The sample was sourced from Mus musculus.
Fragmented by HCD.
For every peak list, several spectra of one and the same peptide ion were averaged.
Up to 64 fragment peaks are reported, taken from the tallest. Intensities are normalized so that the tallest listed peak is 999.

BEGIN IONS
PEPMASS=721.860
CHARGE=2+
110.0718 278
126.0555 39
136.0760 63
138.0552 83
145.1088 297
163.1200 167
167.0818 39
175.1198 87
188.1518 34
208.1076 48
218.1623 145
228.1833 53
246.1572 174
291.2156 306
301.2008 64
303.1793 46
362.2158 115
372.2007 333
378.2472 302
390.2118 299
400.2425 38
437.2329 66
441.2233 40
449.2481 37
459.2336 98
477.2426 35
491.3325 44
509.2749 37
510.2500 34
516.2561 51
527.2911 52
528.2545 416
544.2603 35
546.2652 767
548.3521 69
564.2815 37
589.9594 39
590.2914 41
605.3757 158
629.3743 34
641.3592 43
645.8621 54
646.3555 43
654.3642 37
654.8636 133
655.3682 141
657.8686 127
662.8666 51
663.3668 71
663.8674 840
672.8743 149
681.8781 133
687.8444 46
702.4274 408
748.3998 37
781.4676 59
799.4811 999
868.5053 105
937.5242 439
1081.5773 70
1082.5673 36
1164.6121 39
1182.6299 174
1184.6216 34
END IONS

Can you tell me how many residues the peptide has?
12 amino acid residues.

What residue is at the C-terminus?
Lysine, symbol K.

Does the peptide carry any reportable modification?
Yes. To be listed: an iTRAQ 4-plex tag on the N-terminus, phosphorylation on S5 and an iTRAQ 4-plex tag on K12.

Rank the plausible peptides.
[iTRAQ4plex]-TGSSS[Phospho]PPGGLSK[iTRAQ4plex] [confident]

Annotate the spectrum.
145.1088	cleaved tag
218.1623	a1
246.1572	b1
291.2156	y1
303.1793	b2
362.2158	a3
372.2007	b3-H2O
378.2472	y2
390.2118	b3
400.2425	y7^2+
449.2481	a4
459.2336	b4-H2O
477.2426	b4
491.3325	y3
509.2749	int. PPGGLS
546.2652	b5-H3PO4
548.3521	y4
605.3757	y5
672.8743	parent-H3PO4^2+
702.4274	y6
781.4676	y7-H2O
799.4811	y7
868.5053	y8-H3PO4

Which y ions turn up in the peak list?
y1, y2, y3, y4, y5, y6 and y7.

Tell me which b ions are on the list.
b1, b2, b3 and b4.